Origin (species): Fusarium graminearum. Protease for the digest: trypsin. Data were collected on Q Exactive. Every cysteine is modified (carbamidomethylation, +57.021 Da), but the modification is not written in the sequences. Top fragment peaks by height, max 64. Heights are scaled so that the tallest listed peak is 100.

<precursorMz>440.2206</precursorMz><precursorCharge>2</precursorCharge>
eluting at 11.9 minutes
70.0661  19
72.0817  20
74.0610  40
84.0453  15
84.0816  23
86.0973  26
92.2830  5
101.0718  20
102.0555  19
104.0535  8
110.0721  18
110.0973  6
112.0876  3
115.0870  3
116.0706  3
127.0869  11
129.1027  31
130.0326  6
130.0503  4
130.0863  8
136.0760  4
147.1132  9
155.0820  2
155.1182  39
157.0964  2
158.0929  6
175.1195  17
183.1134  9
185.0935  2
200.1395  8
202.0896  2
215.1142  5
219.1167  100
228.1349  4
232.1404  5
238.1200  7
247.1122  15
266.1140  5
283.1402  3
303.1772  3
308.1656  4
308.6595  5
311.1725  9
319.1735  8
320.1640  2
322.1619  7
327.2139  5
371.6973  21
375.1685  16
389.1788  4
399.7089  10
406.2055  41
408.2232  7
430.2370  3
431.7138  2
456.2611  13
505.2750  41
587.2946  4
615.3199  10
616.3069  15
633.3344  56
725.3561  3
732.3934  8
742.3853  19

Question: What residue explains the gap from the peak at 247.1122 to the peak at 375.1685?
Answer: A gap of 128.0563 fits glutamine (Q), residue mass 128.0586.

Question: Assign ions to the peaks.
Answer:
ion	m/z
y1	175.1195
y2	232.1404
y3	319.1735
y4	406.2055
y5	505.2750
y6	633.3344
b2	247.1122
b3	375.1685
y1-NH3	158.0929
y2-NH3	215.1142
y4-NH3	389.1788
y6-H2O	615.3199
y6-NH3	616.3069
y6-H2O++	308.1656
y6-NH3++	308.6595
b2-CH4SO	183.1134
b3-CH4SO	311.1725
a2	219.1167
precursor-CH4SO++	408.2232
precursor-NH3++	431.7138
int(VQ-CO)	200.1395
int(VQ)	228.1349
imm V	72.0817
imm Q-NH3	84.0453
imm Q	101.0718
imm M	104.0535
imm R-NH3	112.0876

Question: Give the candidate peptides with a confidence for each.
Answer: M[+15.9949]VQVSSGR
Probability: 0.99

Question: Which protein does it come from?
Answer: Superoxide dismutase 1 copper chaperone (FUG_LOCUS133114, A0A4U9F844, Gibberella zeae), residues 171 to 178.

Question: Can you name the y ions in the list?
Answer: y1, y2, y3, y4, y5 and y6.

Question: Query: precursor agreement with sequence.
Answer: Since the calculated m/z is 440.2213, the error works out to -1.5 ppm.

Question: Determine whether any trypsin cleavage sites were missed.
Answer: Count: 0.